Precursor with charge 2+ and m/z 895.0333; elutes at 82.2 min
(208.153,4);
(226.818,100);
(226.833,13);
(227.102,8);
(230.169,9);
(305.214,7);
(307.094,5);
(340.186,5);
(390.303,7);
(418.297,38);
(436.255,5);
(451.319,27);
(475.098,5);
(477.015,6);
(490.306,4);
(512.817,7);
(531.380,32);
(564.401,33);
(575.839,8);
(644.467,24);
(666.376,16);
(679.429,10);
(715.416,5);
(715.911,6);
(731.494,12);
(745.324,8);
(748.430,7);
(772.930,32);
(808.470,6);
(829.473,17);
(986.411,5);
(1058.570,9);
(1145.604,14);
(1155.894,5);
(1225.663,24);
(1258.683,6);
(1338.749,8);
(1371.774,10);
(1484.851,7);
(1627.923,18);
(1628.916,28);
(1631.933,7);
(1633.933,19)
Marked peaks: 451.319 = y1; 564.401 = y2; 679.429 = y3; 808.470 = y4; 1058.570 = y6; 1145.604 = y7; 1258.683 = y8; 1371.774 = y9; 418.297 = b1; 531.380 = b2; 644.467 = b3; 731.494 = b4; 1225.663 = b8; 1338.749 = b9; 390.303 = a1; 305.214 = whole tag
Suggested sequence: (tmtpro)-LLISSYEDIK(tmtpro) - secure
PTMs: a TMTpro tag on the N-terminus and a TMTpro tag on K10; Elemental formula: C70[13C]14H139N13[15N]4O24; Calculated mass: 1788.0530 Da; Cleavages seen: 8 of 9; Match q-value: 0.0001; From protein: Uncharacterized protein (Bd3066, Q6MIT2); Location: 312-321; Precursor neutral mass: 1788.052 Da

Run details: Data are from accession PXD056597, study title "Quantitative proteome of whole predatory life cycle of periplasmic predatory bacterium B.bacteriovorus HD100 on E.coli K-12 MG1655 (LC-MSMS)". The sample analysed here came from Bdellovibrio bacteriovorus HD100. Conditions of this sample: strain: HD100 and K-12 MG1655; material: cell pellet; genotype: wild type; medium: Ca/HEPES buffer. Protease for the digest: trypsin. Data were collected on Orbitrap Fusion Lumos.